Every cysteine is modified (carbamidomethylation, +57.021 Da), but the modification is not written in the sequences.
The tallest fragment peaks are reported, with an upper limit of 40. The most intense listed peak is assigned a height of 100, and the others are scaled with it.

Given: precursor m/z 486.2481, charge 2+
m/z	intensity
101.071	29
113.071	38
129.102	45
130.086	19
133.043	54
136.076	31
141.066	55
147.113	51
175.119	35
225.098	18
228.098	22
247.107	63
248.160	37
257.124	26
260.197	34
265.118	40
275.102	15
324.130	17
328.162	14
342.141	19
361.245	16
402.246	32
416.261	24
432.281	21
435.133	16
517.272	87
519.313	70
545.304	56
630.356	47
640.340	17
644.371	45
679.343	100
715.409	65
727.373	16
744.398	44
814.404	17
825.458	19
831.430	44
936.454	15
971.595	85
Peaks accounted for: 175.119 (y1); 402.246 (y3); 517.272 (y4); 630.356 (y5); 744.398 (y6); 831.430 (y7); 141.066 (b2); 228.098 (b3); 342.141 (b4); 727.373 (y6-NH3); 814.404 (y7-NH3); 324.130 (b4-H2O); 113.071 (a2)
Best match: [Delta:H(2)C(2)]-GGSNIDNIR (probable)
Monoisotopic mass: 970.4832 Da; Cleavages seen: 6 of 8; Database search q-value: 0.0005; Precursor neutral mass: 970.482 Da; Stretches of unproven order: G1-G2, N7-I8

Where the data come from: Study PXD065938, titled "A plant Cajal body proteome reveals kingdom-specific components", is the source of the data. The sample was sourced from Nicotiana benthamiana. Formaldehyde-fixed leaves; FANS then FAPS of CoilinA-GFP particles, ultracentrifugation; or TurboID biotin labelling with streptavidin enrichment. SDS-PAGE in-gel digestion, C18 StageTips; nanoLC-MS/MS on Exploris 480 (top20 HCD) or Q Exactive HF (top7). Peptides were produced with trypsin as the protease. The software merged each recognised isotope cluster into one peak at charge 1.